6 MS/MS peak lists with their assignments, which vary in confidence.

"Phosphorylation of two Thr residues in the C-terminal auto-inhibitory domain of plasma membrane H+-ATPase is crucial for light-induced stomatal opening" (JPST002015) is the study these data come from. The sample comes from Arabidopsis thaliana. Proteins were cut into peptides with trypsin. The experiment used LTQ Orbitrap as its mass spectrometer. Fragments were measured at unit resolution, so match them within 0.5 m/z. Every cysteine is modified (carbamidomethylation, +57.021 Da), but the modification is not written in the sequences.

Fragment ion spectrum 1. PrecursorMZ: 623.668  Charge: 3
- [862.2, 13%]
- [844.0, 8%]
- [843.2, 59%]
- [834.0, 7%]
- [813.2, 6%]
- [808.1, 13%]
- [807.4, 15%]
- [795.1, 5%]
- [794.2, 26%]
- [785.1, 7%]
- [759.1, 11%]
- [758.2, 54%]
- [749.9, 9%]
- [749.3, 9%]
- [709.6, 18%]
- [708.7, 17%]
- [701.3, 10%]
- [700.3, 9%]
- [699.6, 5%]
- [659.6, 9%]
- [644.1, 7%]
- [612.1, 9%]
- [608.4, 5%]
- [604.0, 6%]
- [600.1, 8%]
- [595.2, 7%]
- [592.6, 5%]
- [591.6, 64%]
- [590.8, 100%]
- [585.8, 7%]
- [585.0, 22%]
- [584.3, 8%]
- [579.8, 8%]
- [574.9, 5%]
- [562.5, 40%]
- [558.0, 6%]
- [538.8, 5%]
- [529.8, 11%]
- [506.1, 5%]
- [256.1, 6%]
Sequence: ALAVVEKPIEEHT(ph)PKK
Estimated confidence: secure
Molecular formula: C81H138N21O27P | Intensity explained: 42% | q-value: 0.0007 | Protein: Remorin (DBP, O80837) | Organism: Arabidopsis thaliana | Measured neutral mass: 1867.982 Da
Assigned peaks:
- [862.2, 13%] "b15²⁺"
- [844.0, 8%] "?"
- [843.2, 59%] "y14²⁺"
- [834.0, 7%] "y14-H2O²⁺"
- [813.2, 6%] "b15-H3PO4²⁺"
- [808.1, 13%] "?"
- [807.4, 15%] "y13²⁺"
- [795.1, 5%] "?"
- [794.2, 26%] "y14-H3PO4²⁺"
- [785.1, 7%] "?"
- [759.1, 11%] "?"
- [758.2, 54%] "y12²⁺"
- [749.9, 9%] "?"
- [749.3, 9%] "?"
- [709.6, 18%] "?"
- [708.7, 17%] "y11²⁺ or y12-H3PO4²⁺"
- [701.3, 10%] "?"
- [700.3, 9%] "?"
- [699.6, 5%] "?"
- [659.6, 9%] "?"
- [644.1, 7%] "y10²⁺"
- [612.1, 9%] "?"
- [608.4, 5%] "?"
- [604.0, 6%] "?"
- [600.1, 8%] "y15³⁺"
- [595.2, 7%] "?"
- [592.6, 5%] "?"
- [591.6, 64%] "?"
- [590.8, 100%] "?"
- [585.8, 7%] "?"
- [585.0, 22%] "?"
- [584.3, 8%] "?"
- [579.8, 8%] "y9²⁺"
- [574.9, 5%] "?"
- [562.5, 40%] "y14³⁺"
- [558.0, 6%] "?"
- [538.8, 5%] "y13³⁺"
- [529.8, 11%] "?"
- [506.1, 5%] "?"
- [256.1, 6%] "b3"

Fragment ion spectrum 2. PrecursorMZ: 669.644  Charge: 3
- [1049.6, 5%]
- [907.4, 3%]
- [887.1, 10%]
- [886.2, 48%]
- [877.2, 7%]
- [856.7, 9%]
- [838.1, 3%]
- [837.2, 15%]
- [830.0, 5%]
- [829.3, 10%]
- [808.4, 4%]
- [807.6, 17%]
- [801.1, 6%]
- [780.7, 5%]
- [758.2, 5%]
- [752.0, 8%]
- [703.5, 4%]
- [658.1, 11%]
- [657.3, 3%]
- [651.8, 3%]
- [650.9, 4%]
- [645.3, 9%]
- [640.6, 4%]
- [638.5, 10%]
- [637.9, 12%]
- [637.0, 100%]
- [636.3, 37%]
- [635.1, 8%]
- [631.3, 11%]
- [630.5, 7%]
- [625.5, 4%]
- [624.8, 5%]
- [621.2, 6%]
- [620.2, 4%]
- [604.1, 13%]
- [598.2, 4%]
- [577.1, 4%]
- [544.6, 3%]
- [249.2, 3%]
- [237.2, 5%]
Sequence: VHLSES(ph)PKAASSTQEAER
Estimated confidence: favoured
Not ruled out: VHLS(ph)ESPKAASSTQEAER [outside chance]
These differ only in where the modification sits.
Measured neutral mass: 2005.910 Da
Assigned peaks under the best match:
- [1049.6, 5%] "y10"
- [907.4, 3%] "y8"
- [887.1, 10%] "?"
- [886.2, 48%] "y16²⁺"
- [877.2, 7%] "?"
- [856.7, 9%] "?"
- [838.1, 3%] "?"
- [837.2, 15%] "y16-H3PO4²⁺"
- [830.0, 5%] "?"
- [829.3, 10%] "y15²⁺"
- [808.4, 4%] "?"
- [807.6, 17%] "?"
- [801.1, 6%] "?"
- [780.7, 5%] "y15-H3PO4²⁺"
- [758.2, 5%] "?"
- [752.0, 8%] "?"
- [703.5, 4%] "b14-H3PO4²⁺"
- [658.1, 11%] "?"
- [657.3, 3%] "?"
- [651.8, 3%] "?"
- [650.9, 4%] "?"
- [645.3, 9%] "?"
- [640.6, 4%] "?"
- [638.5, 10%] "?"
- [637.9, 12%] "?"
- [637.0, 100%] "p-H3PO4³⁺"
- [636.3, 37%] "?"
- [635.1, 8%] "?"
- [631.3, 11%] "?"
- [630.5, 7%] "?"
- [625.5, 4%] "?"
- [624.8, 5%] "?"
- [621.2, 6%] "?"
- [620.2, 4%] "?"
- [604.1, 13%] "y17-H3PO4³⁺"
- [598.2, 4%] "?"
- [577.1, 4%] "?"
- [544.6, 3%] "?"
- [249.2, 3%] "?"
- [237.2, 5%] "b2"

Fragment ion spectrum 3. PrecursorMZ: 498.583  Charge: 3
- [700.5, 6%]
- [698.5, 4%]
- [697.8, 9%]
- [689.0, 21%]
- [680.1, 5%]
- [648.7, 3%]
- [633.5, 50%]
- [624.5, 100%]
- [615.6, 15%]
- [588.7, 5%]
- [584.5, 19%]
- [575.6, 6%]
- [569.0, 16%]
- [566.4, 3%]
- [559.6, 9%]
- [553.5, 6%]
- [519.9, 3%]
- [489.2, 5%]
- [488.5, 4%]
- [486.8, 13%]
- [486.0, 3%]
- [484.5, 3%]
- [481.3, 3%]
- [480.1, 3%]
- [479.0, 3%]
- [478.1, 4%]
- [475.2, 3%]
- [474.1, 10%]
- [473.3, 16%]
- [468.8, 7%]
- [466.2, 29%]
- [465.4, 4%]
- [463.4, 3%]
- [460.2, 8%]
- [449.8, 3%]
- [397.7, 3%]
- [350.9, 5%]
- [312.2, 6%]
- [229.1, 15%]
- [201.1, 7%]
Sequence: VEEIRS(ph)PQTINK
Estimated confidence: secure
Molecular formula: C60H105N18O24P | Intensity explained: 64% | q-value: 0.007 | Measured neutral mass: 1492.727 Da
Assigned peaks:
- [700.5, 6%] "y6"
- [698.5, 4%] "?"
- [697.8, 9%] "y11²⁺"
- [689.0, 21%] "y11-H2O²⁺"
- [680.1, 5%] "?"
- [648.7, 3%] "?"
- [633.5, 50%] "y10²⁺"
- [624.5, 100%] "y10-H2O²⁺"
- [615.6, 15%] "?"
- [588.7, 5%] "?"
- [584.5, 19%] "y10-H3PO4²⁺"
- [575.6, 6%] "?"
- [569.0, 16%] "y9²⁺"
- [566.4, 3%] "?"
- [559.6, 9%] "?"
- [553.5, 6%] "?"
- [519.9, 3%] "y9-H3PO4²⁺"
- [489.2, 5%] "?"
- [488.5, 4%] "?"
- [486.8, 13%] "?"
- [486.0, 3%] "?"
- [484.5, 3%] "?"
- [481.3, 3%] "?"
- [480.1, 3%] "?"
- [479.0, 3%] "?"
- [478.1, 4%] "?"
- [475.2, 3%] "?"
- [474.1, 10%] "?"
- [473.3, 16%] "?"
- [468.8, 7%] "?"
- [466.2, 29%] "p-H3PO4³⁺"
- [465.4, 4%] "?"
- [463.4, 3%] "y8-H3PO4²⁺"
- [460.2, 8%] "?"
- [449.8, 3%] "?"
- [397.7, 3%] "?"
- [350.9, 5%] "y6²⁺"
- [312.2, 6%] "?"
- [229.1, 15%] "b2"
- [201.1, 7%] "a2"

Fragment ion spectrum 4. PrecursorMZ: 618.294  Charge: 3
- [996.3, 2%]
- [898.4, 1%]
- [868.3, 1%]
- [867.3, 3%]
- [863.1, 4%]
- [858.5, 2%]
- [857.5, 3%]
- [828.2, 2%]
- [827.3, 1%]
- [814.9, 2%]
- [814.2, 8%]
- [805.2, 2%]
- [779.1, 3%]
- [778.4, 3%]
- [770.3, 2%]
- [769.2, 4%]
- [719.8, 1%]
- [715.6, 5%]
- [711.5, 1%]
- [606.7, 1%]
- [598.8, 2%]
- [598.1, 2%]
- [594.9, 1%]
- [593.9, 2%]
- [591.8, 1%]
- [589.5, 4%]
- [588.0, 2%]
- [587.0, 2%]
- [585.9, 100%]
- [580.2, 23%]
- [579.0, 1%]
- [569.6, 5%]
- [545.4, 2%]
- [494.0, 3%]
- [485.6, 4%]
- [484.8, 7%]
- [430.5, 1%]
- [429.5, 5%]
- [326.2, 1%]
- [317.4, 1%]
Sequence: KAGS(ph)GEGAEEPSKVEGLK
Estimated confidence: secure
Molecular formula: C74H126N21O32P | Intensity explained: 66% | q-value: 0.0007 | Measured neutral mass: 1851.860 Da
Assigned peaks:
- [996.3, 2%] "?"
- [898.4, 1%] "b10-H3PO4"
- [868.3, 1%] "b9 M+1"
- [867.3, 3%] "b9"
- [863.1, 4%] "y17²⁺"
- [858.5, 2%] "y8 M+1"
- [857.5, 3%] "y8"
- [828.2, 2%] "?"
- [827.3, 1%] "?"
- [814.9, 2%] "?"
- [814.2, 8%] "y17-H3PO4²⁺"
- [805.2, 2%] "b17-H3PO4²⁺"
- [779.1, 3%] "?"
- [778.4, 3%] "y16-H3PO4²⁺"
- [770.3, 2%] "?"
- [769.2, 4%] "?"
- [719.8, 1%] "?"
- [715.6, 5%] "y14²⁺"
- [711.5, 1%] "?"
- [606.7, 1%] "?"
- [598.8, 2%] "?"
- [598.1, 2%] "?"
- [594.9, 1%] "?"
- [593.9, 2%] "y11²⁺"
- [591.8, 1%] "?"
- [589.5, 4%] "?"
- [588.0, 2%] "?"
- [587.0, 2%] "?"
- [585.9, 100%] "p-H3PO4³⁺"
- [580.2, 23%] "?"
- [579.0, 1%] "?"
- [569.6, 5%] "?"
- [545.4, 2%] "?"
- [494.0, 3%] "y9²⁺"
- [485.6, 4%] "?"
- [484.8, 7%] "y9-H2O²⁺"
- [430.5, 1%] "?"
- [429.5, 5%] "?"
- [326.2, 1%] "?"
- [317.4, 1%] "?"

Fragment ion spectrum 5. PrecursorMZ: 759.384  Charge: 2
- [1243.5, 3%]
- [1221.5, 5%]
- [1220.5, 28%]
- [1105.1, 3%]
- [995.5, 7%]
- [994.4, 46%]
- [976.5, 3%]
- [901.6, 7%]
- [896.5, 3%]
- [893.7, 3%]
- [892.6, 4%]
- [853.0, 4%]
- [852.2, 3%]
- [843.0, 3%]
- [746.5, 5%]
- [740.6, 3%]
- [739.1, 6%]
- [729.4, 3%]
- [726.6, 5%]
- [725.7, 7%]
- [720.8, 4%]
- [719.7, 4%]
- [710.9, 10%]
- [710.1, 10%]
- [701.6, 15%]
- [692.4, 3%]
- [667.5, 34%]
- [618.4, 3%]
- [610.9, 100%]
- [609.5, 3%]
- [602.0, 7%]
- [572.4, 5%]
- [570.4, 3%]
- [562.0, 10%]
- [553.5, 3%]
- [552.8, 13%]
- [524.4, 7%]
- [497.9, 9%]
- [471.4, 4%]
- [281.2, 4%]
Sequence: LALPEPASS(ph)PTVQK
Estimated confidence: probable
Not ruled out: LALPEPAS(ph)SPTVQK [outside chance]
These differ only in where the modification sits.
Molecular formula: C64H109N16O24P | Intensity explained: 70% | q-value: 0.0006 | Protein: At3g57220 (F28O9.70, Q9M2M5) | Organism: Arabidopsis thaliana | Measured neutral mass: 1516.753 Da
Assigned peaks under the best match:
- [1243.5, 3%] "b12"
- [1221.5, 5%] "y11 M+1"
- [1220.5, 28%] "y11"
- [1105.1, 3%] "?"
- [995.5, 7%] "y9 M+1"
- [994.4, 46%] "y9"
- [976.5, 3%] "y9-H2O"
- [901.6, 7%] "?"
- [896.5, 3%] "y9-H3PO4"
- [893.7, 3%] "?"
- [892.6, 4%] "?"
- [853.0, 4%] "?"
- [852.2, 3%] "?"
- [843.0, 3%] "?"
- [746.5, 5%] "?"
- [740.6, 3%] "?"
- [739.1, 6%] "y6"
- [729.4, 3%] "?"
- [726.6, 5%] "?"
- [725.7, 7%] "?"
- [720.8, 4%] "?"
- [719.7, 4%] "?"
- [710.9, 10%] "?"
- [710.1, 10%] "p-H3PO4²⁺"
- [701.6, 15%] "?"
- [692.4, 3%] "b7"
- [667.5, 34%] "y12²⁺"
- [618.4, 3%] "y12-H3PO4²⁺"
- [610.9, 100%] "y11²⁺"
- [609.5, 3%] "?"
- [602.0, 7%] "?"
- [572.4, 5%] "y5"
- [570.4, 3%] "?"
- [562.0, 10%] "y11-H3PO4²⁺"
- [553.5, 3%] "?"
- [552.8, 13%] "?"
- [524.4, 7%] "b5"
- [497.9, 9%] "y9²⁺"
- [471.4, 4%] "?"
- [281.2, 4%] "?"

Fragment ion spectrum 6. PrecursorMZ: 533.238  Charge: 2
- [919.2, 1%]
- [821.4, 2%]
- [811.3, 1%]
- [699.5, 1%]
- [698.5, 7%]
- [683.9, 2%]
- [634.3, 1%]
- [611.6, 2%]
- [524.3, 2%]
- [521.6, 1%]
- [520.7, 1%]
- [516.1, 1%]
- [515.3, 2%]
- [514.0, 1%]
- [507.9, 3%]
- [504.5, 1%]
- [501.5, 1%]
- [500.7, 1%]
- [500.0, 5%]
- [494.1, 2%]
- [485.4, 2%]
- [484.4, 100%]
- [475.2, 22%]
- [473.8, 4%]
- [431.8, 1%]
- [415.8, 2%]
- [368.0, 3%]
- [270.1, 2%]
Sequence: S(ph)SLSFM(ox)GIK
Estimated confidence: uncertain
Not ruled out: SS(ph)LSFM(ox)GIK [uncertain]
These differ only in where the modification sits.
Measured neutral mass: 1064.461 Da
Assigned peaks under the best match:
- [919.2, 1%] "?"
- [821.4, 2%] "b8-H3PO4"
- [811.3, 1%] "?"
- [699.5, 1%] "y6 M+1"
- [698.5, 7%] "y6"
- [683.9, 2%] "?"
- [634.3, 1%] "?"
- [611.6, 2%] "?"
- [524.3, 2%] "p-H2O²⁺"
- [521.6, 1%] "?"
- [520.7, 1%] "?"
- [516.1, 1%] "?"
- [515.3, 2%] "?"
- [514.0, 1%] "?"
- [507.9, 3%] "?"
- [504.5, 1%] "?"
- [501.5, 1%] "?"
- [500.7, 1%] "?"
- [500.0, 5%] "?"
- [494.1, 2%] "?"
- [485.4, 2%] "?"
- [484.4, 100%] "p-H3PO4²⁺"
- [475.2, 22%] "?"
- [473.8, 4%] "?"
- [431.8, 1%] "?"
- [415.8, 2%] "?"
- [368.0, 3%] "b3"
- [270.1, 2%] "b3-H3PO4"